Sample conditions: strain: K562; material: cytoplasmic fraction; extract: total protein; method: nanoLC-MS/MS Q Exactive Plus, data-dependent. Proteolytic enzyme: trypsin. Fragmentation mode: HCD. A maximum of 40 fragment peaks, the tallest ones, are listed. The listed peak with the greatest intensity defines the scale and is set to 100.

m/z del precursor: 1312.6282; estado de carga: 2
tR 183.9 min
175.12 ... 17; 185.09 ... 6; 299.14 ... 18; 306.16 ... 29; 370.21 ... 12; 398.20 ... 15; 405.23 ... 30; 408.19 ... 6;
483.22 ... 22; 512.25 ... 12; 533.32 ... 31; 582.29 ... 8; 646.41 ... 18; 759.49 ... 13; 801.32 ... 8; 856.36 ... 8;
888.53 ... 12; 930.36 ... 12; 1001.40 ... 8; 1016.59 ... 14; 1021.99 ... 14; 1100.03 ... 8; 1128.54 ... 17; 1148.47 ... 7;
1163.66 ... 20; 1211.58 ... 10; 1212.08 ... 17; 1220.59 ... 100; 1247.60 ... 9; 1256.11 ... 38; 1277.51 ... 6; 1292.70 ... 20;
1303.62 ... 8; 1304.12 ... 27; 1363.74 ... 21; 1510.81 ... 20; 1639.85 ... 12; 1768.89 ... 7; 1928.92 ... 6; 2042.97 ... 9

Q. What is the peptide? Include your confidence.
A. (ac)-AAPSGGVNC(cam)EEFAEFQELLKVMR
Assignment confidence: 0.99

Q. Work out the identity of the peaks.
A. 175.12 -> y1 +R; 306.16 -> y2 +M; 405.23 -> y3 +V; 533.32 -> y4 +K; 646.41 -> y5 +L; 759.49 -> y6 +L; 888.53 -> y7 +E; 1016.59 -> y8 +Q; 1163.66 -> y9 +F; 1292.70 -> y10 +E; 1363.74 -> y11 +A; 1510.81 -> y12 +F; 1639.85 -> y13 +E; 1768.89 -> y14 +E; 1928.92 -> y15 +C(cam); 2042.97 -> y16 +N; 1021.99 -> y16++; 1100.03 -> y18++ +GV; 1128.54 -> y19++ +G; 1220.59 -> y21++ +PS; 1256.11 -> y22++ +A; 185.09 -> b2 +(ac)-AA; 483.22 -> b6; 582.29 -> b7 +V; 856.36 -> b9 +NC(cam); 1211.58 -> y21-H2O++; 1212.08 -> y21-NH3++; 1247.60 -> y22-NH3++; 408.19 -> b5-H2O; 1303.62 -> precursor-H2O++; 1304.12 -> precursor-NH3++; 398.20 -> PSGGV internal; 512.25 -> PSGGVN internal